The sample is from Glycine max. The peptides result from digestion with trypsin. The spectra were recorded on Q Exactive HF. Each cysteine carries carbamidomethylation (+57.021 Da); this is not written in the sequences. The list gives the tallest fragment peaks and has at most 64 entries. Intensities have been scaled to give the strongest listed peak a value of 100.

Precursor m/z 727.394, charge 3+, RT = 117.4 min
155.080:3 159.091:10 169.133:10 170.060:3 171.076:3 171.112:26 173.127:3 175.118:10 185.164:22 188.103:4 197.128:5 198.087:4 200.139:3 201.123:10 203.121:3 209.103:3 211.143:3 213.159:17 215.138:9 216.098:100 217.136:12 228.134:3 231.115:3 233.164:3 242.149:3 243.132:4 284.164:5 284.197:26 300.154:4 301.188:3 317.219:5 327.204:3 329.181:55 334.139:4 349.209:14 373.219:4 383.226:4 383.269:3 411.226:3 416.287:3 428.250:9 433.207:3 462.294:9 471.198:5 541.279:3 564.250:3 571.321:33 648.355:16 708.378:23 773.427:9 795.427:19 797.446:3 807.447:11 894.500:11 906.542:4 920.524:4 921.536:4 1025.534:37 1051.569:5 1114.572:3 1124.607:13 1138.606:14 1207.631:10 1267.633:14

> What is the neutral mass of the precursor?
Using (m/z − 1.00728) × 3, the mass is 2179.160 Da.

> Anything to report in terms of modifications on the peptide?
Nope.

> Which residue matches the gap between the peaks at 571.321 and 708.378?
Peak-to-peak difference 137.057; matches histidine (H), residue mass 137.059.

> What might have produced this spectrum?
AVIVATNMLESMIVHPTPTR
Certainty: high
Could also be: none close

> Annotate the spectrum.
175.118 y1 | 373.219 y3 | 571.321 y5 | 708.378 y6 | 807.447 y7 | 920.524 y8 | 1051.569 y9 | 1138.606 y10 | 1267.633 y11 | 171.112 b2 | 284.197 b3 | 383.269 b4 | 1025.534 b10-NH3 | 300.154 internal TPT | 921.536 y8 13C
Probably mixed in: TNLVMVFGEITTK (2+), giving 216.098 b2 | 329.181 b3 | 349.209 y3 | 428.250 b4 | 462.294 y4 | 648.355 y6 | 795.427 y7 | 1124.607 y10